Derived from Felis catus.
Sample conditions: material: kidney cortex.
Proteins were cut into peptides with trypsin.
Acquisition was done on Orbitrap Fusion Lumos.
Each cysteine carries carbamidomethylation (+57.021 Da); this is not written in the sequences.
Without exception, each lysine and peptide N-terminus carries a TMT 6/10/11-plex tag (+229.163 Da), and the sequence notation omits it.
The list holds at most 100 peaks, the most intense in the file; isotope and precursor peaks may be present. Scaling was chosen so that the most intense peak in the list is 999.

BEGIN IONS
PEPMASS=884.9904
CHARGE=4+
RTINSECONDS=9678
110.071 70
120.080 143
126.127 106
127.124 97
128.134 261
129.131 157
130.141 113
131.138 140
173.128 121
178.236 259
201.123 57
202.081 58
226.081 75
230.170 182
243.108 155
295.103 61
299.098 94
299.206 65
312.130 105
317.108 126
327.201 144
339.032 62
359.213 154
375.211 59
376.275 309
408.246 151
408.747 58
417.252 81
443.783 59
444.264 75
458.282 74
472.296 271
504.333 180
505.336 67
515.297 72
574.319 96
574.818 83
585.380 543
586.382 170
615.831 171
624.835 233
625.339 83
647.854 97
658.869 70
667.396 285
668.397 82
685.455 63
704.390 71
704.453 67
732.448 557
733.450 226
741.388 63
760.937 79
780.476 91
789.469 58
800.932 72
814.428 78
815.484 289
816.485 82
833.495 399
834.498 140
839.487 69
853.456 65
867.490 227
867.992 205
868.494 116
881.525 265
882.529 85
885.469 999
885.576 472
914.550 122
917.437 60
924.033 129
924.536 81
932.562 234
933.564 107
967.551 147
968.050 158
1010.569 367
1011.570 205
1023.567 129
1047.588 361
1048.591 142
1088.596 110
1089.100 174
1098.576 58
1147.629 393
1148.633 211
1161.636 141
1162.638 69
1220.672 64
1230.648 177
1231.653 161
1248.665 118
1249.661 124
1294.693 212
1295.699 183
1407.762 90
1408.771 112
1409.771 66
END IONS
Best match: EILFTVDNSINQSIGGVILFHETLYQK
Probability: 99%
Next best: none
Molecular formula: C157[13C]8H260N36[15N]2O47
Bonds covered: 23 of 26
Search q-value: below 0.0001
Protein's organism: Felis catus
Measured neutral mass: 3535.932 Da
Peak identities:
732.448 → b4
585.380 → b3
833.495 → b5
1147.629 → y7
1010.569 → y6
1047.588 → b7
376.275 → y1
815.484 → b5-H2O
667.396 → y3
472.296 → b2
881.525 → y5
128.134 → tag reporter
932.562 → b6
867.490 → y13^2
733.450 → b4 isotope
1294.693 → y8
1148.633 → y7 isotope
1011.570 → y6 isotope
867.992 → y13^2 isotope
1295.699 → y8 isotope
230.170 → cleaved tag
504.333 → y2
1230.648 → b9-H2O
1089.100 → y17^2 isotope
586.382 → b3 isotope
1231.653 → b9-H2O isotope
968.050 → y15^2 isotope
129.131 → tag reporter
243.108 → int(NQ)
359.213 → b1
967.551 → y15^2
327.201 → int(IGGV)
120.080 → immonium F
1048.591 → b7 isotope
1161.636 → b8
834.498 → b5 isotope
131.138 → tag reporter
924.033 → y14^2
317.108 → int(DNS)
1249.661 → b9 isotope
914.550 → b6-H2O
173.128 → int(TV-CO)
1248.665 → b9
868.494 → y13^2 2nd isotope
130.141 → tag reporter
1408.771 → y9 isotope
1088.596 → y17^2
933.564 → b6 isotope
126.127 → tag reporter
647.854 → y8^2
127.124 → tag reporter
574.319 → y7^2
299.098 → int(DNS-H2O)
780.476 → y4
1407.762 → y9
882.529 → y5 isotope
574.818 → y7^2 isotope
668.397 → y3 isotope
816.485 → b5-H2O isotope
924.536 → y14^2 isotope
760.937 → y10^2
704.390 → y9^2
110.071 → immonium H
1162.638 → b8 isotope
505.336 → y2 isotope
704.453 → a4
1409.771 → y9 2nd isotope
1220.672 → a9
202.081 → int(NS)
201.123 → int(TV)